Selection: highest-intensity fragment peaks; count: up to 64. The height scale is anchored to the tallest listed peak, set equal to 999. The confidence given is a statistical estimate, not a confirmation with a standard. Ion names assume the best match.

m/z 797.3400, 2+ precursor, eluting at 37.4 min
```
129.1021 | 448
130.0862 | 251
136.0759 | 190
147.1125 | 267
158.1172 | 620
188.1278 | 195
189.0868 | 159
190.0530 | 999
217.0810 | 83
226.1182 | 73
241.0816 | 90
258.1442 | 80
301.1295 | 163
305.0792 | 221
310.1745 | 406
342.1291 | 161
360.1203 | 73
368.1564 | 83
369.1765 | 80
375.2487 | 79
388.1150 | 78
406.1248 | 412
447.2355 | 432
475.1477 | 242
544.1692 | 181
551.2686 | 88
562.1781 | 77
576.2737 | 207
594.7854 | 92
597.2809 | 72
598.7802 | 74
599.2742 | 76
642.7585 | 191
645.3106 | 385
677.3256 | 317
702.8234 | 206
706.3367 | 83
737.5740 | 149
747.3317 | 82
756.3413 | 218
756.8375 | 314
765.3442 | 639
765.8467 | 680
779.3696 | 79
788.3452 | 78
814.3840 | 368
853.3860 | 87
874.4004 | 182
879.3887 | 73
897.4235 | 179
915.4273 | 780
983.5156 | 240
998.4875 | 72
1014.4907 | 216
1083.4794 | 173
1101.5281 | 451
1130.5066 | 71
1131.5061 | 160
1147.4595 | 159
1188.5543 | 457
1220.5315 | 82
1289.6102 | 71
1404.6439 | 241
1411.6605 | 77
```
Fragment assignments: 147.1125 = y1 | 310.1745 = y2 | 447.2355 = y3 | 576.2737 = y4 | 677.3256 = y5 | 814.3840 = y6 | 915.4273 = y7 | 1014.4907 = y8 | 1101.5281 = y9 | 551.2686 = y9^2 | 1188.5543 = y10 | 594.7854 = y10^2 | 1289.6102 = y11 | 645.3106 = y11^2 | 1404.6439 = y12 | 702.8234 = y12^2 | 190.0530 = b1 | 305.0792 = b2 | 406.1248 = b3 | 1147.4595 = b10 | 642.7585 = b11^2 | 129.1021 = y1-18 | 130.0862 = y1-17 | 897.4235 = y7-18 | 241.0816 = b2-64 | 342.1291 = b3-64 | 388.1150 = b3-18 | 475.1477 = b4-18 | 562.1781 = b5-18 | 765.3442 = precursor-64^2 | 788.3452 = precursor-18^2 | 189.0868 = int. TS | 217.0810 = int. DT | 301.1295 = int. HY | 368.1564 = int. HTE | 136.0759 = imm Y | 765.8467 = precursor-64^2 iso1
Proposed peptide: [+42.0106]-M[+15.9949]DTSSVTHTEHYK
Certainty: near certain, 99%
Mods: acetylation on the N-terminus and oxidation on M1 | Elemental formula: C66H100N18O26S | Precursor mass error: -7.7 ppm | Share of listed intensity explained: 74% | Bonds covered: 12 of 12 | Source protein: Heterogeneous nuclear ribonucleoprotein R (HNRNPR, O43390) | Position in protein: 19-31

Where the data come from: The biological material was derived from Homo sapiens. Fragmentation type: HCD.